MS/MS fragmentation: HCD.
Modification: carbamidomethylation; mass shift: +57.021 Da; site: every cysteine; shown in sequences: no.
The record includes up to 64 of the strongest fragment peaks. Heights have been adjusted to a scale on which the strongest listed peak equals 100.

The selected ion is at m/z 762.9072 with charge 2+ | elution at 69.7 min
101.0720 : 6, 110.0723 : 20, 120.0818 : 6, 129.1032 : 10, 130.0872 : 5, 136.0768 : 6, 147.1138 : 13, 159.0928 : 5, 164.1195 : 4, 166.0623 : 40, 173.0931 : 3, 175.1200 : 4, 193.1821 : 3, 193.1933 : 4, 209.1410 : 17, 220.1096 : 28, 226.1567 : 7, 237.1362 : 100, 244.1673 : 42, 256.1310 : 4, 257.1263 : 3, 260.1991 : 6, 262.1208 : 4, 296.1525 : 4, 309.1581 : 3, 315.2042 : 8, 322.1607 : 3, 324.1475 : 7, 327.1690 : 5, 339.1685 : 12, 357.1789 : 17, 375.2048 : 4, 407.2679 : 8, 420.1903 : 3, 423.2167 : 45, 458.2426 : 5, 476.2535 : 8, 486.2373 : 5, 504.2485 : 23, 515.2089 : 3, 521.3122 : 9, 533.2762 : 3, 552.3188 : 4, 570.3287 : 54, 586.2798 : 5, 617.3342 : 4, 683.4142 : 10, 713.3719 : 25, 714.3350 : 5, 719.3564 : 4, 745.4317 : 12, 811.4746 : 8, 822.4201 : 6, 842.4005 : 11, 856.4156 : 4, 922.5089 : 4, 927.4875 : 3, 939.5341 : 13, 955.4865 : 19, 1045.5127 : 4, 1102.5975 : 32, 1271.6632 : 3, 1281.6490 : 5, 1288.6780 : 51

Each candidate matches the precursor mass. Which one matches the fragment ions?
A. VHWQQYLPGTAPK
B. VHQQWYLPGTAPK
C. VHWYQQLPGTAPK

Which one? C, VHWYQQLPGTAPK. Matches among the b and y ions: 13 for A, 11 for B and 17 for C.

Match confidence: 99%
Labelled peaks:
- 101.0720: imm Q
- 110.0723: imm H
- 129.1032: y1-H2O+
- 130.0872: y1-NH3+
- 136.0768: imm Y
- 147.1138: y1+
- 159.0928: imm W
- 173.0931: internal TA
- 209.1410: a2+
- 226.1567: y2-H2O+
- 237.1362: b2+
- 244.1673: y2+
- 256.1310: internal PGT
- 257.1263: internal QQ
- 296.1525: internal HW-CO
- 315.2042: y3+
- 324.1475: internal HW
- 327.1690: internal PGTA
- 420.1903: internal YQQ
- 423.2167: b3+
- 533.2762: internal YQQL
- 552.3188: y6-H2O+
- 570.3287: y6+
- 586.2798: b4+
- 683.4142: y7+
- 713.3719: y12++
- 714.3350: b5+
- 811.4746: y8+
- 842.4005: b6+
- 922.5089: y9-NH3+
- 927.4875: a7+
- 939.5341: y9+
- 955.4865: b7+
- 1102.5975: y10+
- 1281.6490: b11+
- 1288.6780: y11+